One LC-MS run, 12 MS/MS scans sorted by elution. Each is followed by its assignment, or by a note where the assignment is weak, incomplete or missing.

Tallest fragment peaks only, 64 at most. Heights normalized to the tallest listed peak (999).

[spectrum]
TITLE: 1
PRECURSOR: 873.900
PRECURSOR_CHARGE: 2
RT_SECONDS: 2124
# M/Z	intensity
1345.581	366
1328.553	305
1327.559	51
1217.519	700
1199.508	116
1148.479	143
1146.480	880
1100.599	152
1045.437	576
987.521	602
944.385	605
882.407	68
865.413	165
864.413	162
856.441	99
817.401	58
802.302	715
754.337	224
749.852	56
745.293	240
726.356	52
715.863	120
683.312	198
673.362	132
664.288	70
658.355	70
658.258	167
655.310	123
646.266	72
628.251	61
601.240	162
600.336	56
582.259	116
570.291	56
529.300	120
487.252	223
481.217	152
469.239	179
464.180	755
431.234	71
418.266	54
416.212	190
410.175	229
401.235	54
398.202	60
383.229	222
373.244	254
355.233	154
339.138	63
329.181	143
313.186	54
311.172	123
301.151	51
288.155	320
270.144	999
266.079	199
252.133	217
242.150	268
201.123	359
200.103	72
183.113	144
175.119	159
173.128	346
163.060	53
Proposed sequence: ISSIQATTAAGSGHPTSC[+57.0215] isolated at M+1
How sure: highly likely, 90%
Assigned peaks: a2 = 173.128, b2-18 = 183.113, internal-QA = 200.103, b2 = 201.123, internal-IQ = 242.150, y2 = 266.079, b3-18 = 270.144, b3 = 288.155, internal-QAT = 301.151, internal-SIQ-18 = 311.172, internal-IQA = 313.186, internal-SIQ = 329.181, internal-GSGH = 339.138, a4 = 373.244, b4-18 = 383.229, b4 = 401.235, internal-SSIQ = 416.212, y4 = 464.180, b5 = 529.300, b6 = 600.336, y5 = 601.240, y6 = 658.258, y14-18^2+ = 664.288, y7 = 745.293, y8 = 802.302, b9-17 = 856.441, prec-18^2+ = 864.413, y10 = 944.385, y11 = 1045.437, y12 = 1146.480, y13-18 = 1199.508, y13 = 1217.519, y14-18 = 1327.559, y14-17 = 1328.553, y14 = 1345.581

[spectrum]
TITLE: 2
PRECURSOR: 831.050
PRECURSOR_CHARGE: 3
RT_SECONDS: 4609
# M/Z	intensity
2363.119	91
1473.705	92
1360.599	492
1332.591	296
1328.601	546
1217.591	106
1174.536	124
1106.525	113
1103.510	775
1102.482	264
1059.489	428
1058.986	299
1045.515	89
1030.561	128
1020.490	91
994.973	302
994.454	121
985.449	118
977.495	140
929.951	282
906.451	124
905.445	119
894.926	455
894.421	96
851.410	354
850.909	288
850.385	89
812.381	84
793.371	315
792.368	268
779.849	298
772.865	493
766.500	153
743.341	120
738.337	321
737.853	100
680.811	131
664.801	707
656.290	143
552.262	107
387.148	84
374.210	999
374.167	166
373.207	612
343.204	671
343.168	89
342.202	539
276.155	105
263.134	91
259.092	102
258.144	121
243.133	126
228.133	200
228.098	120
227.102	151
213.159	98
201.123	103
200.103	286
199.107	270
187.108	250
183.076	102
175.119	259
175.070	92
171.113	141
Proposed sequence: SSAQEEASGVALGEAPDHSYESLR isolated at M+1
How sure: highly likely, 90%
Assigned peaks: b2 = 175.070, y1 = 175.119, b3-18 = 228.098, internal-GVA = 228.133, b4 = 374.167, internal-QEE = 387.148, y9^2+ = 552.262, y12^2+ = 680.811, y14^2+ = 772.865, y16^2+ = 850.909, y16^2+ isotope = 851.410, y17^2+ = 894.421, y17^2+ isotope = 894.926, y18^2+ = 929.951, y19-18^2+ = 985.449, y19^2+ = 994.454, y20^2+ = 1058.986, y20^2+ isotope = 1059.489, y9 = 1103.510, y10 = 1174.536, y12 = 1360.599, y13 = 1473.705

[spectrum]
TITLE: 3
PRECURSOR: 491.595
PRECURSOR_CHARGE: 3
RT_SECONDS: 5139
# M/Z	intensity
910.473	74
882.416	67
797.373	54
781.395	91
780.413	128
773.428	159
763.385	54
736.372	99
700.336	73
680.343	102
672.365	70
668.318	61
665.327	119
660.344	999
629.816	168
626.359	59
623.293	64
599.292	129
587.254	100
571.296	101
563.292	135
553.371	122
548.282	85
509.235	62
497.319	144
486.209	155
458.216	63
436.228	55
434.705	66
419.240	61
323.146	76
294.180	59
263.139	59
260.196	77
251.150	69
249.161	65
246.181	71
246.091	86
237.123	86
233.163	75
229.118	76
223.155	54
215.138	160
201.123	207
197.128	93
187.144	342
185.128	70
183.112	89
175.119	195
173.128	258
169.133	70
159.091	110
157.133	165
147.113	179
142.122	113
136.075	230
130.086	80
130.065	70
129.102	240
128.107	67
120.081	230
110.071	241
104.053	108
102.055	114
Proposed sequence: ITYGGAHIPGSPFR
How sure: almost certain, 99%
Assigned peaks: Imm-H = 110.071, Imm-F = 120.081, Imm-Y = 136.075, y1 = 175.119, a2 = 187.144, b2-18 = 197.128, b2 = 215.138, internal-HI-28 = 223.155, internal-HI = 251.150, internal-GGAH = 323.146, y3 = 419.240, y11^2+ = 548.282, y12^2+ = 629.816, y6 = 660.344, y13^2+ = 680.343, b7 = 700.336, y7 = 773.428, b9 = 910.473

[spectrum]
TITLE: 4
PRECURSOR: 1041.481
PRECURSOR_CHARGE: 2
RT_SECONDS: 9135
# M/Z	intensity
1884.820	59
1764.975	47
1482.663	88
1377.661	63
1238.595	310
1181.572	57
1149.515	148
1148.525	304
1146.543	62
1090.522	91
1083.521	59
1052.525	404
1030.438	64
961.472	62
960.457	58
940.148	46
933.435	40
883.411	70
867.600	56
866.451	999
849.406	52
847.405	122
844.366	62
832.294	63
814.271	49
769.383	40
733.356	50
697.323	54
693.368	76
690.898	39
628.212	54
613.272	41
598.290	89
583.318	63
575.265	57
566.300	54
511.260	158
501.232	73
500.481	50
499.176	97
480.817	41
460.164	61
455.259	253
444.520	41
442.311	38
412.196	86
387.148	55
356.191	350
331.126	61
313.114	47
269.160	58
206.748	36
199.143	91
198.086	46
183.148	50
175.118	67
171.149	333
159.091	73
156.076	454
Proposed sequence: VVGGTDADEGEWPWQVSLH
How sure: almost certain, 99%
Assigned peaks: y1 = 156.076, Imm-W = 159.091, a2 = 171.149, b2 = 199.143, y2 = 269.160, internal-GGTD = 331.126, y3 = 356.191, internal-PWQ = 412.196, y4 = 455.259, y5 = 583.318, b9 = 844.366, y7 = 866.451, b11 = 1030.438, y8 = 1052.525, y9 = 1181.572, y10 = 1238.595, y12 = 1482.663

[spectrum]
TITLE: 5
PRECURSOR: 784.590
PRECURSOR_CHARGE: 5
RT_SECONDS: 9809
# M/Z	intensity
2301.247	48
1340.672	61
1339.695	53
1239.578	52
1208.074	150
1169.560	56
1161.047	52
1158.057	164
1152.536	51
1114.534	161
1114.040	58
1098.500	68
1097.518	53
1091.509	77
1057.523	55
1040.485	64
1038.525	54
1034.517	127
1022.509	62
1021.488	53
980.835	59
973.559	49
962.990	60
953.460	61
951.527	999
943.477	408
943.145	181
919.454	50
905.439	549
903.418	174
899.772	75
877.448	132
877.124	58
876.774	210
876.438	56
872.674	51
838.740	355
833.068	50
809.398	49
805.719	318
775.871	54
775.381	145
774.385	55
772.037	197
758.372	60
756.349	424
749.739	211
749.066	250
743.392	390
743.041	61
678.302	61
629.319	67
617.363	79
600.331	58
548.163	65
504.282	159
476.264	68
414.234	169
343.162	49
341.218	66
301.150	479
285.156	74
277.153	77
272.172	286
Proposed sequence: SVNIYDDGNLLSIVTSGGAHGTHVASIAAGHFPEEPER isolated at M+1
How sure: highly likely, 90%
Assigned peaks: internal-IY = 277.153, internal-GNL = 285.156, b3 = 301.150, internal-NLL = 341.218, b4 = 414.234, y22^3+ = 743.041, y6 = 756.349, y23^3+ = 772.037, y24^3+ = 805.719, y25^3+ = 838.740, y26^3+ = 876.438, y26^3+ isotope = 876.774, y7 = 903.418, y27^3+ = 905.439, y28^3+ = 943.145, y28^3+ isotope = 943.477, y29^3+ = 980.835, y19^2+ = 1021.488, y8 = 1040.485, b10 = 1091.509, y9 = 1097.518, y22^2+ = 1114.040, y33^3+ = 1114.534, y24^2+ = 1208.074, y11 = 1239.578

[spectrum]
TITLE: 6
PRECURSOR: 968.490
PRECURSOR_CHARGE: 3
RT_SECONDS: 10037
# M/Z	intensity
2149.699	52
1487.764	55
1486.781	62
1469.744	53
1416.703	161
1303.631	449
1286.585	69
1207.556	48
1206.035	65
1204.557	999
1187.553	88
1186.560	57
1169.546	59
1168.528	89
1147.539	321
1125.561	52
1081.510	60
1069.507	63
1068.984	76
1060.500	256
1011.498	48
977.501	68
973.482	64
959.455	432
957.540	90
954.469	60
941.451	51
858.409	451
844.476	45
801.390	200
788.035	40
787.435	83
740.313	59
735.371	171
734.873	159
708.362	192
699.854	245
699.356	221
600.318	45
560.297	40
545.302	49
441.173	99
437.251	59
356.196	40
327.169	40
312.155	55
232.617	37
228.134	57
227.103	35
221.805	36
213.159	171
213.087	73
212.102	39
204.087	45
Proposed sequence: VIGQFLEAVDQNTAIVGSTTGSNYYVR isolated at M+1
How sure: highly likely, 90%
Assigned peaks: b2 = 213.159, y3 = 437.251, internal-NYY = 441.173, b5 = 545.302, y4 = 600.318, y13-18^2+ = 699.854, y14-18^2+ = 735.371, b7 = 787.435, y6 = 801.390, y7 = 858.409, y8-18 = 941.451, b9 = 957.540, y8 = 959.455, y18^2+ = 973.482, y9 = 1060.500, y10 = 1147.539, y11-18 = 1186.560, y11-17 = 1187.553, y11 = 1204.557, y12-17 = 1286.585, y12 = 1303.631, y13 = 1416.703, b14-17 = 1469.744, y14 = 1487.764

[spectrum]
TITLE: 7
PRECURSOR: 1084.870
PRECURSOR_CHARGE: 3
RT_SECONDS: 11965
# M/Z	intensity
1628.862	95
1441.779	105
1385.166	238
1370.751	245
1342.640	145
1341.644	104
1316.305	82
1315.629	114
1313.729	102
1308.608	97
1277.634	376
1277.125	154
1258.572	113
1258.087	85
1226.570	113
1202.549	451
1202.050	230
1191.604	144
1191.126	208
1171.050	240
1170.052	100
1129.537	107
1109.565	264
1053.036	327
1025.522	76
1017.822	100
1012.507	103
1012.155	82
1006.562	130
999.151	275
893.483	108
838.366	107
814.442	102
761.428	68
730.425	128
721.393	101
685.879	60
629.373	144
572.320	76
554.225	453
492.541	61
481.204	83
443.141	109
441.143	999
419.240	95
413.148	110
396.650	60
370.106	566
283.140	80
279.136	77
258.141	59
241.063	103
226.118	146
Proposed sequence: SIGPQSEGDYLGGEAYWAGGLHLYTPLPFR isolated at M+1
How sure: highly likely, 90%
Assigned peaks: b3 = 258.141, internal-GPQ = 283.140, y3 = 419.240, y9^2+ = 572.320, y5 = 629.373, y12^2+ = 685.879, y13^2+ = 721.393, y6 = 730.425, y14^2+ = 814.442, y7 = 893.483, y8 = 1006.562, y28^3+ = 1017.822, y19^2+ = 1053.036, y20^2+ = 1109.565, b11-18 = 1129.537, b23-18^2+ = 1171.050, y21^2+ = 1191.126, y23^2+ = 1277.125, y23^2+ isotope = 1277.634, y11 = 1313.729, y24^2+ = 1341.644, y12 = 1370.751, y25^2+ = 1385.166, y13 = 1441.779

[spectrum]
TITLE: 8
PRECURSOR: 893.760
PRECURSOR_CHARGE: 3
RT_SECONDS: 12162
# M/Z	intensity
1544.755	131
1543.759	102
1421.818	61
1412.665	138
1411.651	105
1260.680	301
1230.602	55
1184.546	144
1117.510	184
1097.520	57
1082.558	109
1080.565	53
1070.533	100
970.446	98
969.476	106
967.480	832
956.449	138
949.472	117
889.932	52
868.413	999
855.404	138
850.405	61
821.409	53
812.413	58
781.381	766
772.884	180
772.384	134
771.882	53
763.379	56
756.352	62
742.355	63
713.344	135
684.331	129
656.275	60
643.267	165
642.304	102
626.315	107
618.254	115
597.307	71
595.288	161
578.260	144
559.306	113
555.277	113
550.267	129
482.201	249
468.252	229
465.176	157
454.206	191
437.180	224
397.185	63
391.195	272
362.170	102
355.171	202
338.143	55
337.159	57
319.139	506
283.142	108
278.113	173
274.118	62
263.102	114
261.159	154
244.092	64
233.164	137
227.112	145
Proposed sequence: GNFYIFDVLDQDGNIVSPSEIQAH isolated at M+1
How sure: about even, 50%
Other contenders: GNFYIFDVLDQ[+0.9840]DGNIVSPSEIQAH - less likely, 30%; GNFYIFDVLDQDGN[+0.9840]IVSPSEIQAH - less likely, 15%
Assigned peaks (top candidate): y2 = 227.112, internal-IF-28 = 233.164, internal-DQ = 244.092, internal-IF = 261.159, internal-FD = 263.102, b3 = 319.139, y3-18 = 337.159, y3-17 = 338.143, y3 = 355.171, internal-FDV = 362.170, y7^2+ = 391.195, a4 = 454.206, b4-17 = 465.176, y4 = 468.252, b4 = 482.201, internal-PSEIQ = 555.277, b5-17 = 578.260, b5 = 595.288, y12^2+ = 626.315, y6 = 684.331, b6 = 742.355, y7-18 = 763.379, y7 = 781.381, y8-18 = 850.405, y8 = 868.413, y9-18 = 949.472, b8 = 956.449, y9 = 967.480, y10 = 1080.565, b10 = 1184.546

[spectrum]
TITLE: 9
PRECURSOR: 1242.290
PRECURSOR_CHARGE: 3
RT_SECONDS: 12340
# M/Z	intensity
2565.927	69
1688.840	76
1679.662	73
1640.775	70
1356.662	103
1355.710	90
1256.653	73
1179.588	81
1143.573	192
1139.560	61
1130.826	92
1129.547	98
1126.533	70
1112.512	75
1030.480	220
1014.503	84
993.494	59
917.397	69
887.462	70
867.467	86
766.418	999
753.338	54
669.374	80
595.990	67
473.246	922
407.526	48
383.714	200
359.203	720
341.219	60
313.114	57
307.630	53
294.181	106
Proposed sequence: ILNPDNSFEILVDQSVVNSGNLLNDM[+15.9949]TPPVNPSR
How sure: highly likely, 90%
Assigned peaks: internal-PPV = 294.181, b3 = 341.219, y3 = 359.203, y7^2+ = 383.714, y4 = 473.246, y6 = 669.374, y7 = 766.418, y8 = 867.467, y9 = 1014.503, b9 = 1030.480, y10-17 = 1112.512, b10-17 = 1126.533, y10 = 1129.547, b10 = 1143.573, b11 = 1256.653, b12 = 1355.710, y12 = 1356.662

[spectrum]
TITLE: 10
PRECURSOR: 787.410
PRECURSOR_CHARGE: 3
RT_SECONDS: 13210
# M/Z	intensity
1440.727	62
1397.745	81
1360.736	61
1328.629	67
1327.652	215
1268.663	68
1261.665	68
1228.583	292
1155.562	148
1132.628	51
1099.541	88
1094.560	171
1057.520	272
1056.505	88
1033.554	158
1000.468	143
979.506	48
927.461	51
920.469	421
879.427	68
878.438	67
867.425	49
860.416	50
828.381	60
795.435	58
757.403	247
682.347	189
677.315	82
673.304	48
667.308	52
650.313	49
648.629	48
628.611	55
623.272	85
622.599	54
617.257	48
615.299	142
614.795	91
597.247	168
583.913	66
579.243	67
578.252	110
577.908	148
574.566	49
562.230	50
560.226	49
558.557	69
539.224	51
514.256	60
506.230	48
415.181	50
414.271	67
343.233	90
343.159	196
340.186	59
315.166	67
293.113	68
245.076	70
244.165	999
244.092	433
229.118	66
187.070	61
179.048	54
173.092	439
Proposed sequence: TAYEEGVHLVEVLYDEVAVPK
How sure: almost certain, 99%
Assigned peaks: b2 = 173.092, internal-EG = 187.070, internal-VE = 229.118, y2 = 244.165, internal-DE = 245.076, internal-YE = 293.113, y3 = 343.233, y4 = 414.271, internal-EEGV = 415.181, b11^2+ = 614.795, y7 = 757.403, y8 = 920.469, b9 = 1000.468, y9 = 1033.554, y19^2+ = 1094.560, b10 = 1099.541, y10 = 1132.628, b11 = 1228.583, y11 = 1261.665, b12 = 1327.652, y12 = 1360.736, b13 = 1440.727

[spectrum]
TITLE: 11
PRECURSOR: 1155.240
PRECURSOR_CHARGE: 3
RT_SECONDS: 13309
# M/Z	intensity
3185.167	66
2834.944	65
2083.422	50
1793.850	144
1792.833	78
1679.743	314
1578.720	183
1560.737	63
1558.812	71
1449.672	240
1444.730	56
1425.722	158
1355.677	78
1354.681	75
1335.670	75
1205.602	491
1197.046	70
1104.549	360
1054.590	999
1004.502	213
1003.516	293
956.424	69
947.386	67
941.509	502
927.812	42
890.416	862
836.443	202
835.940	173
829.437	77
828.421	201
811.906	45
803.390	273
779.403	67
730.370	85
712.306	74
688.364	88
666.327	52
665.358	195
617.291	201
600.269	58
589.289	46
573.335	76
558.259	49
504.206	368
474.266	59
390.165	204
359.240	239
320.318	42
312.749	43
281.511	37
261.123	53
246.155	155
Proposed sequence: SLVDHLYLLPYENLLTEDETTISDDVDIAR isolated at M+1
How sure: highly likely, 85%
Assigned peaks: y2 = 246.155, internal-PY = 261.123, y3 = 359.240, internal-PYE = 390.165, y4 = 474.266, internal-PYEN = 504.206, y5 = 573.335, internal-PYENL = 617.291, b6 = 665.358, y6 = 688.364, internal-PYENLL = 730.370, b13^2+ = 779.403, y7 = 803.390, b7 = 828.421, b14^2+ = 835.940, b14^2+ isotope = 836.443, y8 = 890.416, b8 = 941.509, y9 = 1003.516, b9 = 1054.590, y10 = 1104.549, y11 = 1205.602, b12-18 = 1425.722, y13 = 1449.672, y14 = 1578.720, y15 = 1679.743, y16 = 1792.833, y16 isotope = 1793.850

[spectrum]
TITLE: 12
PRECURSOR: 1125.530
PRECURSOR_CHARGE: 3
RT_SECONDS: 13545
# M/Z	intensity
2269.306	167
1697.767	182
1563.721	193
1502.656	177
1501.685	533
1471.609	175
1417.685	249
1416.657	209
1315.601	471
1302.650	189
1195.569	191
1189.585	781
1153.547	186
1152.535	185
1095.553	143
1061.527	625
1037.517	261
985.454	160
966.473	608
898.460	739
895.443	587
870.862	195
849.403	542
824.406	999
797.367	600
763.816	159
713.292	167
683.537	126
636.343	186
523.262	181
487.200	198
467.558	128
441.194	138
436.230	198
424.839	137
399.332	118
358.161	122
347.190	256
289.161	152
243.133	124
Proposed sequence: ITDN[+0.9840]SLVAAGHDC[+57.0215]FPVLFTYDAAAGMLSFGGR
How sure: more likely than not, 80%
Other contenders: ITDNSLVAAGHDC[+57.0215]FPVLFTYDAAAGMLSFGGR isolated at M+1 - less likely, 5%
The 1 Da shift has two readings: isotope or deamidation.
Assigned peaks (top candidate): y3 = 289.161, y4 = 436.230, y5 = 523.262, y6 = 636.343, y8 = 824.406, y9 = 895.443, y10 = 966.473, y11 = 1037.517, y12 = 1152.535, y12 isotope = 1153.547, b12 = 1195.569, y13 = 1315.601, y14 = 1416.657, b14 = 1502.656, y15 = 1563.721

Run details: Sample source (organism): Homo sapiens. The sample: material: cultured cells; medium: RPMI 1640 with 10% fetal calf serum. For these spectra the fragmentation method was HCD.